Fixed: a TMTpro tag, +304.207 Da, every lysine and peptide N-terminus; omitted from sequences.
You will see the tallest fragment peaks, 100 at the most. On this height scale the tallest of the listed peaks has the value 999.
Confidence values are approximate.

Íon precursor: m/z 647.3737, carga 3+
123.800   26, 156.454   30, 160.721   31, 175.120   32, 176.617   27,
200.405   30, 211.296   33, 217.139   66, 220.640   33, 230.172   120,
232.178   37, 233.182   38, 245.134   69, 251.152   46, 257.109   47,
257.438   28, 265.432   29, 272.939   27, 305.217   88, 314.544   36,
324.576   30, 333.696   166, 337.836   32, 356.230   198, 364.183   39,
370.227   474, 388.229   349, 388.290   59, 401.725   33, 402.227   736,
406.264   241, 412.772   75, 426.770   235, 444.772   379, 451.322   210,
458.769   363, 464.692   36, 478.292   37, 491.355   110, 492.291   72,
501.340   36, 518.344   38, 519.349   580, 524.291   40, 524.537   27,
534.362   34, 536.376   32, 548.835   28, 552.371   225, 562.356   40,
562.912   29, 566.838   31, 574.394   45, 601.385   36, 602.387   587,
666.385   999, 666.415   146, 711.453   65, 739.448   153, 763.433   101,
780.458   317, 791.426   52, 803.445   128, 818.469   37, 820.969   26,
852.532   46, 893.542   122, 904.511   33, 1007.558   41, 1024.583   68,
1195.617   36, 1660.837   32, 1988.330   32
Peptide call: TIM(ox)HLMINNTK
Estimated confidence: 0.99
Mods: oxidation on M3 | Chemical formula: C72[13C]14H148N18[15N]4O23S2 | Theoretical neutral mass: 1939.0880 Da | Precursor mass error: +5.8 ppm | Cleavages seen: 10 of 10 | Neutral mass: 1939.099 Da | Stretches of unproven order: none
Peak labels: 217.139 -> internal LM-CO | 245.134 -> internal LM | 251.152 -> internal HL | 305.217 -> whole tag | 402.227 -> b4^2 | 406.264 -> b1 | 451.322 -> y1 | 458.769 -> b5^2 | 491.355 -> a2 | 501.340 -> b2-H2O | 519.349 -> b2 | 524.291 -> b6^2 | 534.362 -> y2-H2O | 552.371 -> y2 | 602.387 -> b3-CH4SO | 666.385 -> b3 | 666.415 -> y3 | 739.448 -> b4-CH4SO | 763.433 -> y4-NH3 | 780.458 -> y4 | 803.445 -> b4 | 852.532 -> b5-CH4SO | 893.542 -> y5 | 1007.558 -> y6-NH3 | 1024.583 -> y6

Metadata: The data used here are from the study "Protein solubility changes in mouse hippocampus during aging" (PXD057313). Organism: Mus musculus. Sample conditions: run type: fraction series; material: hippocampus; fraction: 20. The proteins underwent trypsin digestion. Mass spectrometer: Orbitrap Exploris 480. Fragmentation method: HCD.